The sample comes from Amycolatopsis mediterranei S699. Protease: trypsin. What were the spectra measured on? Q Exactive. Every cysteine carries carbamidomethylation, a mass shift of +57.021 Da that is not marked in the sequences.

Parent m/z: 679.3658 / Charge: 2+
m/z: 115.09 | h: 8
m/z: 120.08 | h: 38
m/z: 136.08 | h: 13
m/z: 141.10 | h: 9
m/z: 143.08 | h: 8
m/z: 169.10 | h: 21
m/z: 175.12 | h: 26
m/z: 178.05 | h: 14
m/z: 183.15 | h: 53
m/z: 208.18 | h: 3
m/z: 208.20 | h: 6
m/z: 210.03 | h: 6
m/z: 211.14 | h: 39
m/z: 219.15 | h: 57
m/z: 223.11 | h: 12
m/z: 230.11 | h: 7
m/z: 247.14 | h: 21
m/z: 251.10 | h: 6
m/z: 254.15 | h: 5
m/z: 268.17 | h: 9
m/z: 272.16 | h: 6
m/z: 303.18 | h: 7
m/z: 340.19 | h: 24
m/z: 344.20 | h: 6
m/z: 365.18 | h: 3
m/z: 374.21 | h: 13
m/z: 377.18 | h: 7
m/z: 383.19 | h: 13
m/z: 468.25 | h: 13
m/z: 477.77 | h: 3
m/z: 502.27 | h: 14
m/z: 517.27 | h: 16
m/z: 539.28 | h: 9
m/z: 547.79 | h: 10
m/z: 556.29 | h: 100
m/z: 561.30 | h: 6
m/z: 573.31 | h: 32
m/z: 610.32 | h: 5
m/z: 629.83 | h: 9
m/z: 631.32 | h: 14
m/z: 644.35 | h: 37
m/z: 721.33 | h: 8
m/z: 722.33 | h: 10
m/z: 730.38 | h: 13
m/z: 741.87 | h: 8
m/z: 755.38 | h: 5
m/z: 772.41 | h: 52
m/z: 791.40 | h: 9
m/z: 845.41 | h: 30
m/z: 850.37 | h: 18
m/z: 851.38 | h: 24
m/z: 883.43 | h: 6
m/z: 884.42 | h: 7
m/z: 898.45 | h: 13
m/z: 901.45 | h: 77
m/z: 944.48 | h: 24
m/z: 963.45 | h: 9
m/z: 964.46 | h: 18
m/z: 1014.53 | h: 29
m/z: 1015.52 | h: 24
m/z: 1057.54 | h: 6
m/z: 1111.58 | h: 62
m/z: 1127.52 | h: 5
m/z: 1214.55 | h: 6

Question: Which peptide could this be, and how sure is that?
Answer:
* VFPLEQAAQAQR	very strong

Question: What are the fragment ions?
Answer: y1 = 175.12, y2 = 303.18, y3 = 374.21, y4 = 502.27, y5 = 573.31, y6 = 644.35, y7 = 772.41, y8 = 901.45, y9 = 1014.53, y10 = 1111.58, y10(2+) = 556.29, y11(2+) = 629.83, b2 = 247.14, b3 = 344.20, y7-NH3 = 755.38, y8-H2O = 883.43, y8-NH3 = 884.42, y10-NH3(2+) = 547.79, a2 = 219.15, int. PL-CO = 183.15, int. PL = 211.14, int. PLE = 340.19, int. PLEQ = 468.25, int. PLEQA = 539.28, int. PLEQAA = 610.32, imm F = 120.08
Probable second peptide in the scan: AASYIECAISDR/2 at m/z 678.32, with b2 = 143.08, b3 = 230.11, y3 = 377.18, y5 = 561.30, y6 = 721.33, y7 = 850.37